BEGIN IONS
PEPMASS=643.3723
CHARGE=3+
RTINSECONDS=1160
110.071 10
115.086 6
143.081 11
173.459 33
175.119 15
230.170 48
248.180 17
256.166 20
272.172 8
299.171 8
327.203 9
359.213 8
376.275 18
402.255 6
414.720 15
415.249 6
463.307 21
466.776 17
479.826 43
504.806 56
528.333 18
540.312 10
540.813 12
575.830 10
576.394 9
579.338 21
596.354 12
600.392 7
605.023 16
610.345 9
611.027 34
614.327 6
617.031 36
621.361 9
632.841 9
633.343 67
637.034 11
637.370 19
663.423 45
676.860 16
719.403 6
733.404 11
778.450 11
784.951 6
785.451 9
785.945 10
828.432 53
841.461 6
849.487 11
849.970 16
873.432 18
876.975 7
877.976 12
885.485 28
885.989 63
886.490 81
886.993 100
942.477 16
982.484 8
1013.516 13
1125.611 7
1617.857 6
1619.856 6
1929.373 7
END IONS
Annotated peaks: 230.170 = tag ion, 359.213 = b1, 376.275 = y1, 402.255 = b3²⁺, 463.307 = y2, 466.776 = b4²⁺, 540.312 = b5²⁺, 540.813 = b5²⁺+i, 575.830 = b6²⁺, 576.394 = y3, 633.343 = b7²⁺, 637.370 = prec-H2O³⁺, 663.423 = y4, 676.860 = b8²⁺, 733.404 = b9²⁺, 778.450 = y5, 785.451 = y10²⁺, 849.487 = y6, 1125.611 = y8
What it could be:
1) (+229.16)-ESK(+229.16)EFADSISK(+229.16): high
Precursor error: +4.1 ppm | Cleavages seen: 9 of 10 | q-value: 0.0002 | Neutral mass: 1927.095 Da | Residues whose order the peaks leave open: S2-K3

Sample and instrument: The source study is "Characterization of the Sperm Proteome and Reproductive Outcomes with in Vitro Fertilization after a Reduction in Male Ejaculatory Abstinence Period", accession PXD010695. The sample was taken from Homo sapiens. The sample: material: sperm from semen; clinical group: normal. Digestion was done with trypsin. Fragmentation: HCD; instrument: Orbitrap Fusion.